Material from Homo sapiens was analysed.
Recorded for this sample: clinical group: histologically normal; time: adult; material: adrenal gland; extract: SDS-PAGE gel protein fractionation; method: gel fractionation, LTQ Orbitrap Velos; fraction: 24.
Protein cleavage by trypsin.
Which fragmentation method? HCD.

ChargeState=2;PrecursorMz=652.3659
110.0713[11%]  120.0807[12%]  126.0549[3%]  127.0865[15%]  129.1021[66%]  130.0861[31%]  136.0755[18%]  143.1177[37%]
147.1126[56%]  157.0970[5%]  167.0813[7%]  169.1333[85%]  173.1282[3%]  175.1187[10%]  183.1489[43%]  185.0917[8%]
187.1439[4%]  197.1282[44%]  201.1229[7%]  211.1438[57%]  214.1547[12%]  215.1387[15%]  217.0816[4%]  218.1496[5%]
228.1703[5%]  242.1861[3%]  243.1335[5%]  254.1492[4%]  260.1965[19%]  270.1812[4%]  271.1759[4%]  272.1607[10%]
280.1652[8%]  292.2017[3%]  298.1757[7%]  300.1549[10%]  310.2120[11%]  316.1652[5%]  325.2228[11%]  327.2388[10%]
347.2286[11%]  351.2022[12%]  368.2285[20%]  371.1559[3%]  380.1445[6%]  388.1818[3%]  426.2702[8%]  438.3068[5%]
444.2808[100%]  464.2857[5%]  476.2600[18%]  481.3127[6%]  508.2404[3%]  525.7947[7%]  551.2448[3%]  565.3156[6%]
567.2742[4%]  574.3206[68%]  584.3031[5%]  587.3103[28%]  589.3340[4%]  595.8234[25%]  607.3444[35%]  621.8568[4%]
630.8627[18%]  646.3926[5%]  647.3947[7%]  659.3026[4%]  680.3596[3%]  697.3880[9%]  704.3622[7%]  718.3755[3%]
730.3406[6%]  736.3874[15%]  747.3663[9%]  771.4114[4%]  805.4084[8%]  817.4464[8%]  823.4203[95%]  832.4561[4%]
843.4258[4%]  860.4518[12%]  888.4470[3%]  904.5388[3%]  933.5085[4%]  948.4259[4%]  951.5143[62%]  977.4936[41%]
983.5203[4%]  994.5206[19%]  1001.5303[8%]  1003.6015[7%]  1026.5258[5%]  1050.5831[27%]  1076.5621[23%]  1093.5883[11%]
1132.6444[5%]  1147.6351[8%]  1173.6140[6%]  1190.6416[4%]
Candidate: (carb)-LPVKSEYPSIK [99%]
Molecular formula: C60H98N14O18
Theoretical neutral mass: 1302.7184 Da
Precursor error: -0.8 ppm
Matched intensity: 61%
Bonds covered: 10 of 10
Protein match: NPC intracellular cholesterol transporter 2 (NPC2, P61916)
Position in protein: 113-123
Organism: Homo sapiens
Residues the ladder does not order: none
Labelled peaks: y1 = 147.1126; y2 = 260.1965; y3 = 347.2286; y4 = 444.2808; y5 = 607.3444; y6 = 736.3874; y7 = 823.4203; y8 = 951.5143; y8^2 = 476.2600; y9 = 1050.5831; y9^2 = 525.7947; y10 = 1147.6351; y10^2 = 574.3206; b1 = 157.0970; b2 = 254.1492; b4 = 481.3127; b6 = 697.3880; b7 = 860.4518; y1-NH3 = 130.0861; y2-H2O = 242.1861; y4-H2O = 426.2702; y5-H2O = 589.3340; y6-H2O = 718.3755; y7-H2O = 805.4084; y8-H2O = 933.5085; y10-H2O^2 = 565.3156; b4-NH3 = 464.2857; b6-NH3 = 680.3596; b7-NH3 = 843.4258; b9-H2O = 1026.5258; a1 = 129.1021; a3 = 325.2228; a7 = 832.4561; internal-PS-H2O = 167.0813; internal-PV-CO = 169.1333; internal-SI-CO = 173.1282; internal-PS = 185.0917; internal-PV = 197.1282; internal-SI = 201.1229; internal-SE = 217.0816; internal-VK = 228.1703; internal-PSI-H2O = 280.1652; internal-PSI = 298.1757; internal-SEY = 380.1445; internal-KSEY = 508.2404; internal-PVKSEY = 704.3622; immonium Y = 136.0755